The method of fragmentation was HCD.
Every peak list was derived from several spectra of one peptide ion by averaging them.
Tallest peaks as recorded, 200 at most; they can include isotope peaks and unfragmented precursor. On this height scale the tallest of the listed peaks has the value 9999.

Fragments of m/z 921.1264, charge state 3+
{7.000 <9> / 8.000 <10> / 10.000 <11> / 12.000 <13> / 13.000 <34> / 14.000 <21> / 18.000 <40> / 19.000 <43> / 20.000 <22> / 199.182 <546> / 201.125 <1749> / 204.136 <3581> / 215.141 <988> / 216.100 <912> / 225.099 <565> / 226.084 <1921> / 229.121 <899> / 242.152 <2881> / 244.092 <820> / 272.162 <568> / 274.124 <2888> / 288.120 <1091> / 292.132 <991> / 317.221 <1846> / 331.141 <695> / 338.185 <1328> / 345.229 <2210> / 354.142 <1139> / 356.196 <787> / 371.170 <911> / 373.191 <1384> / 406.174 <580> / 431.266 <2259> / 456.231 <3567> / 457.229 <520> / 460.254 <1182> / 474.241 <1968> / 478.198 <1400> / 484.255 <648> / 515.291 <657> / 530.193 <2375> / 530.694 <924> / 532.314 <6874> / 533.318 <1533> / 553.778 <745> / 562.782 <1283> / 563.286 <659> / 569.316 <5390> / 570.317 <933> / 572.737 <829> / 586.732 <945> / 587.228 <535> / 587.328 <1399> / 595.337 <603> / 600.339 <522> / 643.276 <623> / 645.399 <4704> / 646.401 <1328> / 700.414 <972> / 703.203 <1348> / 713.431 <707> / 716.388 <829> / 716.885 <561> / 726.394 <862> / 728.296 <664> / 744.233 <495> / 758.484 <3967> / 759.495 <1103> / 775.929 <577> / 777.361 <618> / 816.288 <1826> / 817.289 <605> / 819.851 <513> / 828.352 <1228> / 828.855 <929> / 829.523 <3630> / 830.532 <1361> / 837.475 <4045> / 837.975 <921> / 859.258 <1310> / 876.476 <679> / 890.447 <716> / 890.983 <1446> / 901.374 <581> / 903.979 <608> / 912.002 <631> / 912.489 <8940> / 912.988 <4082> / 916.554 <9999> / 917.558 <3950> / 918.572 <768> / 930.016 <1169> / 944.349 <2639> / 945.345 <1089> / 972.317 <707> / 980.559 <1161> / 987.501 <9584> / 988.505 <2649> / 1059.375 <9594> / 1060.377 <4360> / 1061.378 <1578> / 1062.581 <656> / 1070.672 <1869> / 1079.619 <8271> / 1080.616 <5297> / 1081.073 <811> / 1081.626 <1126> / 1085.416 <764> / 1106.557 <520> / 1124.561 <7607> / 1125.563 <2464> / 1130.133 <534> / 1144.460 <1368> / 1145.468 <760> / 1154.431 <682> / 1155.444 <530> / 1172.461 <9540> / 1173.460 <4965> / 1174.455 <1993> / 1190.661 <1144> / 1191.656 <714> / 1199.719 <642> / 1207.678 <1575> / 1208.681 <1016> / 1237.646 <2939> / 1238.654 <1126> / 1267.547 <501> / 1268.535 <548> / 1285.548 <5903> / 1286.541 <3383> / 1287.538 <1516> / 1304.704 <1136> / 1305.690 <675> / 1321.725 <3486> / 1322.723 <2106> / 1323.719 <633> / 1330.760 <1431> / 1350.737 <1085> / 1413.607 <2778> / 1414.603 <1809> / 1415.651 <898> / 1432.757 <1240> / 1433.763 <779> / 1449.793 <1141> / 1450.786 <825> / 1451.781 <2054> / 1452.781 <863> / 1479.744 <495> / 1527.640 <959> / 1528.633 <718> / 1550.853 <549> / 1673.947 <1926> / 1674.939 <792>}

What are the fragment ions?
m/z 204.136: y(2)
m/z 317.221: y(3)
m/z 431.266: y(4)
m/z 532.314: y(5)
m/z 645.399: y(6)
m/z 758.484: y(7)
m/z 829.523: y(8)
m/z 916.554: y(9)
m/z 1079.619: y(10)
m/z 1207.678: y(11)
m/z 1321.725: y(12)
m/z 1449.793: y(13)
m/z 201.125: b(2)
m/z 338.185: b(3)
m/z 515.291: y(5)-NH3
m/z 1190.661: y(11)-NH3
m/z 595.337: y(11)-H2O 2+
m/z 1304.704: y(12)-NH3
m/z 1432.757: y(13)-NH3
m/z 716.388: y(13)-H2O 2+
m/z 272.162: int. SAL
m/z 356.196: int. LQN
m/z 371.170: int. QNQ
m/z 406.174: int. NQY
m/z 484.255: int. LQNQ
m/z 533.318: y(5) isotope
m/z 646.401: y(6) isotope
m/z 716.885: y(13)-H2O 2+ isotope
m/z 759.495: y(7) isotope
m/z 830.532: y(8) isotope
m/z 917.558: y(9) isotope
m/z 918.572: y(9) 2nd isotope
m/z 1080.616: y(10) isotope
m/z 1081.626: y(10) 2nd isotope
m/z 1191.656: y(11)-NH3 isotope
m/z 1208.681: y(11) isotope
m/z 1305.690: y(12)-NH3 isotope
m/z 1322.723: y(12) isotope
m/z 1323.719: y(12) 2nd isotope
m/z 1433.763: y(13)-NH3 isotope
m/z 1450.786: y(13) isotope

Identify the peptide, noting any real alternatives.
TVHCC(cam)ELQDILQNQYSALITNIGK
Match confidence: confident, 99%